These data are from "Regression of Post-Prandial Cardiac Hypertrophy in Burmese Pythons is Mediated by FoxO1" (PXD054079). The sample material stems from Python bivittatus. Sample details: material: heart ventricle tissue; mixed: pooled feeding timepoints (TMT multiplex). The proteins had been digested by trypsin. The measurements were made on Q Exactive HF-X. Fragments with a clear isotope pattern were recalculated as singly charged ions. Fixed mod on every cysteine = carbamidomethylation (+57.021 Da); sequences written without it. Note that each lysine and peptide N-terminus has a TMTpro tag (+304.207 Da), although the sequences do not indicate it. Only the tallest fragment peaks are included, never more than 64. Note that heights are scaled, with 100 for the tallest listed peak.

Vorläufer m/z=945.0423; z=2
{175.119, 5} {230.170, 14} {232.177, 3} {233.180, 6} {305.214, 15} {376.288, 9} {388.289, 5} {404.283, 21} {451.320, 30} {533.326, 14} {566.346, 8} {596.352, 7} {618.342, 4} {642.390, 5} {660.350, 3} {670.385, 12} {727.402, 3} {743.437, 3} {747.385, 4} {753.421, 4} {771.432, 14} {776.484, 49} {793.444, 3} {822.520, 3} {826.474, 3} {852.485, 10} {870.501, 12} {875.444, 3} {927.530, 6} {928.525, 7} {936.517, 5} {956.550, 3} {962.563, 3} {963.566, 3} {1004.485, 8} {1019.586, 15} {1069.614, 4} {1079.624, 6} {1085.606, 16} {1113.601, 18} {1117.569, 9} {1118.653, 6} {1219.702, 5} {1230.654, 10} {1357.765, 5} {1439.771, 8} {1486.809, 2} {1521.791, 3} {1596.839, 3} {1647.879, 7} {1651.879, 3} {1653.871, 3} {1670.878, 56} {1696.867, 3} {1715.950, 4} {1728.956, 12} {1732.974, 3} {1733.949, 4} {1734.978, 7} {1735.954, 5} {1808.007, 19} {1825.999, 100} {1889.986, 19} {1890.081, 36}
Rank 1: VEHTVGWPLDK - firm
Modified residues: only the fixed ones | Chemical formula: C75[13C]14H139N17[15N]4O23 | Calculated mass: 1888.0704 Da | Mass error: -0.2 ppm | Explained intensity: 39% | Bond coverage: 9 of 10 | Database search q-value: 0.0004 | From protein: Electron transfer flavoprotein-ubiquinone oxidoreductase (ETFDH, A0A9F2R5J8) | Protein's organism: Python bivittatus | Precursor neutral mass: 1888.070 Da | Order not fixed by the main ion series: P8-L9
Labelled peaks:
- 776.48: y4
- 451.32: y1
- 404.28: b1
- 1113.60: b7
- 1085.61: a7
- 1019.59: y6
- 305.21: intact tag
- 533.33: b2
- 771.43: b4
- 670.39: b3
- 870.50: b5
- 852.49: b5-H2O
- 376.29: a1
- 566.35: y2
- 927.53: b6
- 1118.65: y7
- 642.39: a3
- 1219.70: y8
- 753.42: b4-H2O
- 743.44: a4
- 962.56: y5